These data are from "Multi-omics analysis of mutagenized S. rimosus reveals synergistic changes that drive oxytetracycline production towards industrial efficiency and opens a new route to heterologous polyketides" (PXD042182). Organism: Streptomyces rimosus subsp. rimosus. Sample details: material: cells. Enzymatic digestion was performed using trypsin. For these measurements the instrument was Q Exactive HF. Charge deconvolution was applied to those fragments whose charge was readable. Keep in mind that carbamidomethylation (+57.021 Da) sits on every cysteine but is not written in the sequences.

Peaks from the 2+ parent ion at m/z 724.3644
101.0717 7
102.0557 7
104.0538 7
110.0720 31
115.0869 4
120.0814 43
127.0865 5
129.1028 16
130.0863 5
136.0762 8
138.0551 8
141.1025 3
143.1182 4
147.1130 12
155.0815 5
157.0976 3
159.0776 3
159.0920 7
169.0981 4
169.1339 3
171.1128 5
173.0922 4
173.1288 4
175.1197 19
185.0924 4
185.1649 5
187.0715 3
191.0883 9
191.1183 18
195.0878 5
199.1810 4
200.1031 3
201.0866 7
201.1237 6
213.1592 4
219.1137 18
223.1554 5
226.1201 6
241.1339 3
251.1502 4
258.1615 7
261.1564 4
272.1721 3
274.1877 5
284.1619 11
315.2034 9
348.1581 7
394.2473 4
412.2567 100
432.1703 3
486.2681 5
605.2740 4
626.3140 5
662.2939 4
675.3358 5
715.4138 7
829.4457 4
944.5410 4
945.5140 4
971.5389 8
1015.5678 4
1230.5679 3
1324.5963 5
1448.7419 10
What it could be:
1. FAEEGAQFGVPPAK	0.99
Elemental formula: C67H98N16O20 | Protein match: 2,3-dehydroadipyl-CoA hydratase (paaF2, A0ABY3YV49) | Taxon: Streptomyces rimosus | Neutral mass: 1446.714 Da
Fragment matches: {"y1+": 147.1130, "y3+": 315.2034, "y4+": 412.2567, "y7+": 715.4138, "y10+": 971.5389, "y10++": 486.2681, "b2+": 219.1137, "b3+": 348.1581, "b12+": 1230.5679, "y1-H2O+": 129.1028, "y1-NH3+": 130.0863, "y2-NH3+": 201.1237, "y4-H2O+": 394.2473, "a2+": 191.1183, "int(PA-CO)": 141.1025, "int(GV)": 157.0976, "int(EG-CO)": 159.0776, "int(PA)": 169.0981, "int(AE-CO)": 173.0922, "int(EG)": 187.0715, "int(AQ)": 200.1031, "int(AE)": 201.0866, "immonium Q": 101.0717, "immonium E": 102.0557, "immonium F": 120.0814}